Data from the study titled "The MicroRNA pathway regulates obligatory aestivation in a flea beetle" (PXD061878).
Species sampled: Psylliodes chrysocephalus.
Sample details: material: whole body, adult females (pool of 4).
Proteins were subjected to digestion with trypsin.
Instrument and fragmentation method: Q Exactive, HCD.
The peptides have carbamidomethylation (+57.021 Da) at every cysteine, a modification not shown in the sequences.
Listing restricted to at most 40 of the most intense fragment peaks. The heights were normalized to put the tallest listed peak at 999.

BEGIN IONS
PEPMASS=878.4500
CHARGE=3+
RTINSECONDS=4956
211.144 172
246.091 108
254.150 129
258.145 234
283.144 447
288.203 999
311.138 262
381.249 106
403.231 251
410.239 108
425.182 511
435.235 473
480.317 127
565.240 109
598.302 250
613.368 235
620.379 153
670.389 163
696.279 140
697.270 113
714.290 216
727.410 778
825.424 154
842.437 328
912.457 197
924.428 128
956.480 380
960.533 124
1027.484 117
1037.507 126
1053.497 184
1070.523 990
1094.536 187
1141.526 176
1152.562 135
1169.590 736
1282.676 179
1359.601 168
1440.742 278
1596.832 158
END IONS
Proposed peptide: FYNMSAPLIGVGTLVNNDGGPLDLR
Confidence in the match: 0.99
Modifications: none; Formula: C117H185N31O36S; Calculated monoisotopic mass: 2632.3319 Da; Share of listed intensity explained: 81%; From protein: DUF1907 domain-containing protein (PSYICH_LOCUS12050, A0A9P0D0Y3); Residues: 260-284; Measured neutral mass: 2632.328 Da
Fragment matches: 288.203: y2+ +LR, 403.231: y3+ +D, 613.368: y5+ +PL, 670.389: y6+ +G, 727.410: y7+ +G, 842.437: y8+ +D, 956.480: y9+ +N, 1070.523: y10+ +N, 1169.590: y11+ +V, 1282.676: y12+ +L, 1440.742: y14+ +GT, 1596.832: y16+ +GV, 960.533: y19++ +PLI, 311.138: b2+ +FY, 425.182: b3+ +N, 714.290: b6+ +MSA, 924.428: b8+ +PL, 1037.507: b9+ +I, 1094.536: b10+ +G, 1053.497: y10-NH3+, 1152.562: y11-NH3+, 696.279: b6-H2O+, 697.270: b6-NH3+, 283.144: a2+, 211.144: internal PL, 246.091: internal NM, 258.145: internal VGT, 381.249: internal PLIG, 480.317: internal PLIGV